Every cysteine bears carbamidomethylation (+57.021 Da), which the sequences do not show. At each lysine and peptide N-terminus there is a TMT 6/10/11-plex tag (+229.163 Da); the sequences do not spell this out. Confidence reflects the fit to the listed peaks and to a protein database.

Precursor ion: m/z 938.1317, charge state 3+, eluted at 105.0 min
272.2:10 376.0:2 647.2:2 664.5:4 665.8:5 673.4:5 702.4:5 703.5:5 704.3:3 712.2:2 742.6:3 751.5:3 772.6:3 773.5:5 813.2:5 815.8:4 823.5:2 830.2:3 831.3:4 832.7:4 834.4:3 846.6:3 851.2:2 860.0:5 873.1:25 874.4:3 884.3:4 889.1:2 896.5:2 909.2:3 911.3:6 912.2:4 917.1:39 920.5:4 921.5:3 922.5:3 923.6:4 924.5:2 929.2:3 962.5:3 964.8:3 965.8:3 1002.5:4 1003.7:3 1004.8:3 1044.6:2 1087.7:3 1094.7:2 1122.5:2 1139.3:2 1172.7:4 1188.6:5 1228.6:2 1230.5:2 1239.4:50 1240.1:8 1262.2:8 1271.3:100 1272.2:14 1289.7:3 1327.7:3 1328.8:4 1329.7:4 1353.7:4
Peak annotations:
272.2: y2 +PR
884.3: y8
1094.7: y10 +PL
673.4: b4
1188.6: b8
860.0: b13²⁺
1271.3: b21²⁺
Top hit: AEQDREVMPAQSM[Oxidation]PLPTELGDPR (90%)
Calculated mass: 2811.3734 Da
Error: -0.1 ppm
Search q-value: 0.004
Protein: Protein AHNAK2 (AHNAK2, Q8IVF2)
Residues: 381-403

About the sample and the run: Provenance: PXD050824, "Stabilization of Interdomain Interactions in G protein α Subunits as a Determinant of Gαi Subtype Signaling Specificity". The sample was prepared from Homo sapiens. The digestion used trypsin. Note that the data were acquired on Orbitrap Fusion with CID fragmentation. Low-resolution MS/MS; allow 0.5 m/z on fragment masses.